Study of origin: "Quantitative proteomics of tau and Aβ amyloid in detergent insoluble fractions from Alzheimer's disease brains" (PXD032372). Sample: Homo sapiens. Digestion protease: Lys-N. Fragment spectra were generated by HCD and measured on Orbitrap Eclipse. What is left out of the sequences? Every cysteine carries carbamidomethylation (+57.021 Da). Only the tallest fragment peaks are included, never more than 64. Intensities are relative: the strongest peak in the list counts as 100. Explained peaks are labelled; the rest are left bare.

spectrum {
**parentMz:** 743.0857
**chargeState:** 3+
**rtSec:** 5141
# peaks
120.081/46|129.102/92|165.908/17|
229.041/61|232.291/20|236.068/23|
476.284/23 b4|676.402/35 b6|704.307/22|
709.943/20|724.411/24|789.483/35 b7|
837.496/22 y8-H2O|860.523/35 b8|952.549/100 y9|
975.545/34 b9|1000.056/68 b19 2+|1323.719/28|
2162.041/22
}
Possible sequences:
- KAYLTVLADQATPTNRLAALP - fairly confident
Modifications: none
Elemental formula: C100H167N27O30
Calculated monoisotopic mass: 2226.2372 Da
Matched intensity: 48%
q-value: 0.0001
From protein: Neurofascin (NFASC, O94856)
Organism: Homo sapiens
Observed mass: 2226.235 Da